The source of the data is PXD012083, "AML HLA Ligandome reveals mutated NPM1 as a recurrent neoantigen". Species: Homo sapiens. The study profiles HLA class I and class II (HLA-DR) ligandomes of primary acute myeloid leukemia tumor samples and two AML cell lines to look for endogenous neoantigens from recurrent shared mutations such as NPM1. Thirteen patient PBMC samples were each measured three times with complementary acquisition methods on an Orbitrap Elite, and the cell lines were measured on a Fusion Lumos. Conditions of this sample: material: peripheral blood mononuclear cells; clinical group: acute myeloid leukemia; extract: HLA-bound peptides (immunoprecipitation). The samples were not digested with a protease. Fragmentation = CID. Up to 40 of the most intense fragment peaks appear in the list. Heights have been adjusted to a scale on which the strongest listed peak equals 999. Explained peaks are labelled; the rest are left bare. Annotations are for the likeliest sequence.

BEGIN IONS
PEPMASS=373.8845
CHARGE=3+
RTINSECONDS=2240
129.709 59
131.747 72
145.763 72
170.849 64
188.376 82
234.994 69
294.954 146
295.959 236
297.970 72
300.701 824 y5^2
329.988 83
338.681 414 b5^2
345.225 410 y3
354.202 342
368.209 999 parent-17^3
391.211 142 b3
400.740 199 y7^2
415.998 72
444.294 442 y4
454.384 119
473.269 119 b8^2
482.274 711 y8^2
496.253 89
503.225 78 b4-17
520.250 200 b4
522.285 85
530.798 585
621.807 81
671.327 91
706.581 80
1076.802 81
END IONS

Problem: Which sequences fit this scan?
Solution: RYAERVLGR
Confidence in the match: near certain

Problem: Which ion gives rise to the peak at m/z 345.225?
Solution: The peak at m/z 345.225 belongs to y3, i.e. the last 3 residues (LGR), charge 1+.

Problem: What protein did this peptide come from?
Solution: Nuclear prelamin A recognition factor (NARF, Q9UHQ1), residues 177 to 185.